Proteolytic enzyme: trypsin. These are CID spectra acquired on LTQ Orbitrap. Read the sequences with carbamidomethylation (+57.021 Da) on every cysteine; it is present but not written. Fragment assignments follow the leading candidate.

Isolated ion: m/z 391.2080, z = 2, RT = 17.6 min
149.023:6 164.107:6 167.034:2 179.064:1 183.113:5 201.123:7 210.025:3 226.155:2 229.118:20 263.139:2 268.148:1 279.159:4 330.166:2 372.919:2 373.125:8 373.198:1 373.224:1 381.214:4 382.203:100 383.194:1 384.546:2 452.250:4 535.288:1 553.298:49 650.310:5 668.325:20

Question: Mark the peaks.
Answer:
m/z 382.203: precursor-H2O++
m/z 553.298: y(5)
m/z 668.325: y(6)
m/z 229.118: b(2)
m/z 201.123: a(2)
m/z 650.310: y(6)-H2O
m/z 381.214: y(3)
m/z 452.250: y(4)
m/z 330.166: b(3)
m/z 535.288: y(5)-H2O
m/z 383.194: b(4)-H2O
m/z 268.148: y(5)-H2O++

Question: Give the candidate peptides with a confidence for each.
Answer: IDTASFK, near certain

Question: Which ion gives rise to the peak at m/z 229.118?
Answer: m/z 229.118 represents b(2), namely the first 2 residues (ID), charge 1+.